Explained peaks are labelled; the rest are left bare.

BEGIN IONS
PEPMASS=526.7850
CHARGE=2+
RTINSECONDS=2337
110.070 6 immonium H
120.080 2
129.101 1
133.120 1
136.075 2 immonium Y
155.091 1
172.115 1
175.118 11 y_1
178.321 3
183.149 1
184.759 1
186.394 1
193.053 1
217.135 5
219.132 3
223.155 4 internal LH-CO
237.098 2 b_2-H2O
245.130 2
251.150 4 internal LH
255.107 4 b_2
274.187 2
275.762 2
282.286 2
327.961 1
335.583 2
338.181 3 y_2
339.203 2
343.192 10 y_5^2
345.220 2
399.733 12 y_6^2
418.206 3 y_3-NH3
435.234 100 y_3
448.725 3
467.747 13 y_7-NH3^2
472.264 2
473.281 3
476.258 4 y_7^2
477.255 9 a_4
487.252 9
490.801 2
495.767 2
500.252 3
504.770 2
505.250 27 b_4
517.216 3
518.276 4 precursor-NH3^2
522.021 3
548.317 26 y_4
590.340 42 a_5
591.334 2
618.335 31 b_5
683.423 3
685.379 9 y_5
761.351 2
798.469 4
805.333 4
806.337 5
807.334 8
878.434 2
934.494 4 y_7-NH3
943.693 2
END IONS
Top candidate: TH[+15.9949]LHIPYR (confidence 90%)
Mods: oxidation on H2 | Calculated mass: 1051.5563 Da | Error: -0.8 ppm | Share of listed intensity explained: 77% | Cleavages seen: 7 of 7 | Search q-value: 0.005 | Order taken from the database: none

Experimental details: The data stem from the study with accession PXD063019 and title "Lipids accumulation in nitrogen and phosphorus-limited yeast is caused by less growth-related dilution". Species in the dataset: Yarrowia lipolytica and Rhodotorula toruloides. Experimental condition: strain: IFO0880; material: cells; method: label-free data-dependent acquisition, Orbitrap Fusion Lumos. Proteins were cut into peptides with trypsin. The experiment used HCD for fragmentation.